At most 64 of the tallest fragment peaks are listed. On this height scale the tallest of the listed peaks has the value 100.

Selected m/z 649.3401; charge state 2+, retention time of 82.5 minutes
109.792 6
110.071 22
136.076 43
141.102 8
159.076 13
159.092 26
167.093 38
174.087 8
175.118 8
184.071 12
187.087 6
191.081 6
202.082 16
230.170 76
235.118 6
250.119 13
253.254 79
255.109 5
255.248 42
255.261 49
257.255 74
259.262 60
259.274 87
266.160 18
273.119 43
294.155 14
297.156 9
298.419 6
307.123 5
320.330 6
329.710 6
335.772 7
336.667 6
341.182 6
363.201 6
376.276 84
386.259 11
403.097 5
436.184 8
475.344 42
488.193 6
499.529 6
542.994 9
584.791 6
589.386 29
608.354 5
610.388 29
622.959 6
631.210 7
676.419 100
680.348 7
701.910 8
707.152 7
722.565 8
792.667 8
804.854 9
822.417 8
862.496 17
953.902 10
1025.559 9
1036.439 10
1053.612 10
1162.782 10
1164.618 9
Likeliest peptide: TGNYWSNVK[TMT6plex], 99%
Modified residues: a TMT 6/10/11-plex tag on K9
Monoisotopic mass: 1296.6665 Da
Precursor mass error: -0.7 ppm
From protein: Poly [ADP-ribose] polymerase (MGAL_10B032600, A0A8B6CYA7)
Protein positions: 1575-1583
Protein's organism: Mytilus galloprovincialis
Order not fixed by the main ion series: T1-G2
Peak labels:
376.276 y1+
475.344 y2+
589.386 y3+
676.419 y4+
862.496 y5+
1025.559 y6+
159.076 b2+
273.119 b3+
436.184 b4+
329.710 y4-H2O++
255.109 b3-H2O+
136.076 Imm-Y
159.092 Imm-W
230.170 tag ion

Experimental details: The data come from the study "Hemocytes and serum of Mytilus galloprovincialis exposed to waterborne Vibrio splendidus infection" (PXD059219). Organism of origin: Mytilus galloprovincialis. Sample conditions: run type: fraction series; material: hemocytes; tmt mix: 5 control and 5 Vibrio splendidus infected pools; fraction: high pH fraction 4. Enzyme used for proteolysis: trypsin. MS/MS acquired on LTQ Orbitrap Elite.